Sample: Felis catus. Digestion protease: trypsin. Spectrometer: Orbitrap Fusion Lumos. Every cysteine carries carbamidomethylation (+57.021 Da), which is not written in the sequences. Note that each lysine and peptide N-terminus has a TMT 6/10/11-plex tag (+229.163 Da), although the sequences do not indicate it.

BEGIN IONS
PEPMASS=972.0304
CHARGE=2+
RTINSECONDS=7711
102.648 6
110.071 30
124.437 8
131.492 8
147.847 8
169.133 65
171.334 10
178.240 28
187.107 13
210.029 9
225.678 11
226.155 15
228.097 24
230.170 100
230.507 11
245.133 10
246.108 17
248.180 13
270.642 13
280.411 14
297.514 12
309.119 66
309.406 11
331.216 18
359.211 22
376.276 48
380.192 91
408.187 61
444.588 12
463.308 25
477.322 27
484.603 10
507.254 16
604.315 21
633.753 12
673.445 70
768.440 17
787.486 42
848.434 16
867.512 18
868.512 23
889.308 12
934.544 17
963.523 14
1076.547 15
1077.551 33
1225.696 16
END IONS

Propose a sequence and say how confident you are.
ETSGLMLDVGAYTK (confidence 0.99)

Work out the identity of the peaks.
- 376.28: y1+
- 477.32: y2+
- 768.44: y5+
- 867.51: y6+
- 359.21: b1+
- 604.32: b4+
- 848.43: b6+
- 1076.55: b8+
- 331.22: a1+
- 963.52: precursor-NH3++
- 230.17: intact tag

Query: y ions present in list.
y1, y2, y5 and y6.

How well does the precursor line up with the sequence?
The m/z calculates to 972.0316, so the error is -1.3 ppm.